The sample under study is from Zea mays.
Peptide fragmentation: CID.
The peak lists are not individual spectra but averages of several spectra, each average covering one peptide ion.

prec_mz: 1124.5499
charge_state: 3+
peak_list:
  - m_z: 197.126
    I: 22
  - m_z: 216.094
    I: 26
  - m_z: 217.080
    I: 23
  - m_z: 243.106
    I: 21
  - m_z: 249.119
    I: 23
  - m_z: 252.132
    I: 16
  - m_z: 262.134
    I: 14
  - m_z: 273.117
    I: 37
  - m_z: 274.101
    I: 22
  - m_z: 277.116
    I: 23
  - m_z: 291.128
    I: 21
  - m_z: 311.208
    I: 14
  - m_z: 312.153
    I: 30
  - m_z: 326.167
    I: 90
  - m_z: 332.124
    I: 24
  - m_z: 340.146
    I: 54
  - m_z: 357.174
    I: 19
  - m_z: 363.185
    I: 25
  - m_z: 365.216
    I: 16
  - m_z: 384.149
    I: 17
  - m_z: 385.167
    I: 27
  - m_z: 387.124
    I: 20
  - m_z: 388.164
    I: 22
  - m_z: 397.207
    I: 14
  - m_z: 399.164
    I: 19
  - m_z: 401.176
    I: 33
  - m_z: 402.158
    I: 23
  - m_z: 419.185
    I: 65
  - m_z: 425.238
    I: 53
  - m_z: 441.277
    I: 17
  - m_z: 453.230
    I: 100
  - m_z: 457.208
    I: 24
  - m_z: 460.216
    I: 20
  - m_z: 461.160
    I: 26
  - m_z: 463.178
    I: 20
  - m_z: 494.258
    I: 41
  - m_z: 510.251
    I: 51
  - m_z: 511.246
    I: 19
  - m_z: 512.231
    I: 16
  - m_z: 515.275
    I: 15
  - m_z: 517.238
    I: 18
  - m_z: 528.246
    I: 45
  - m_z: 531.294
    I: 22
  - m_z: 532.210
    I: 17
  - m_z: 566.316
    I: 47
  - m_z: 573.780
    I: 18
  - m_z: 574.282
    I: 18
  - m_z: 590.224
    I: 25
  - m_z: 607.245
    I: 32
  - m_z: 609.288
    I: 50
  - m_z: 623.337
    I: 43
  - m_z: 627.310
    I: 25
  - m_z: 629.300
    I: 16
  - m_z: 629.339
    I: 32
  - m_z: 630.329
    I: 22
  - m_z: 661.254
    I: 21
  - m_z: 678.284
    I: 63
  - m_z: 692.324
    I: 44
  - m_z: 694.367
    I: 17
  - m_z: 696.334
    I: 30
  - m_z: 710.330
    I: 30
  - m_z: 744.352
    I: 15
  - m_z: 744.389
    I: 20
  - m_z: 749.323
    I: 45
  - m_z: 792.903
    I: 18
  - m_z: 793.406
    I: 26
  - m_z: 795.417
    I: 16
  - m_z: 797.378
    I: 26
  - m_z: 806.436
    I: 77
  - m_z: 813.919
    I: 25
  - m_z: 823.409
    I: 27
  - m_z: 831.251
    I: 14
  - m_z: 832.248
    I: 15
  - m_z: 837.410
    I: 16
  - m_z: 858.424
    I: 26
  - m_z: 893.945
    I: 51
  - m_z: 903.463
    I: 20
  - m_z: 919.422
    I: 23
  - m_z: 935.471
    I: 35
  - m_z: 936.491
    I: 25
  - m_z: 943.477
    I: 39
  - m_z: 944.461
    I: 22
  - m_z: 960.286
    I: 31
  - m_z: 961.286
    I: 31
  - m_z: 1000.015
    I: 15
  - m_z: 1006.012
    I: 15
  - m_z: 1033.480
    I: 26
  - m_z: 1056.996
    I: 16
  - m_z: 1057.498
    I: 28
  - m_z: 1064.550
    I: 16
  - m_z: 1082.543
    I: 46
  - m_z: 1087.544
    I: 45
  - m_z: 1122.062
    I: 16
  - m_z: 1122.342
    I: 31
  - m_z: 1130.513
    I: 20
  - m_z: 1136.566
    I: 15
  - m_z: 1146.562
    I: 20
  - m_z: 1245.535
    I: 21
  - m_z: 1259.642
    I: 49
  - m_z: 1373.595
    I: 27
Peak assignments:
ion	m/z
y(2)	262.134
y(3)	363.185
y(4)	510.251
y(5)	696.334
y(6)	797.378
y(7)	944.461
y(9)	1130.513
y(10)	1245.535
y(11)	1373.595
y(18)^2+	1056.996
b(5)	515.275
b(7)	744.389
b(10)	1033.480
b(10)^2+	517.238
b(11)	1146.562
b(11)^2+	573.780
b(12)	1259.642
b(12)^2+	630.329
b(15)^2+	792.903
b(16)^2+	858.424
b(17)^2+	893.945
b(18)^2+	943.477
b(19)^2+	1000.015
y(8)-H2O^2+	528.246
y(11)-H2O^2+	678.284
int PVE	326.167
int EMA	332.124
int LQD	357.174
int PVEM	457.208
int PVEMAV	627.310
y(4) iso1	511.246
b(11)^2+ iso1	574.282
b(15)^2+ iso1	793.406
y(18)^2+ iso1	1057.498
Proposed sequence: ALSDKQTSSDLLPVEMAVLQDGEFTWFTDK [almost certain]
Elemental formula: C150H231N35O51S | Theoretical neutral mass: 3370.6279 Da | Matched intensity: 34% | Bond coverage: 18 of 29 | Stretches of unproven order: A1-K5, Q6-T7, S8-D10, P13-E15, G22-E23, D29-K30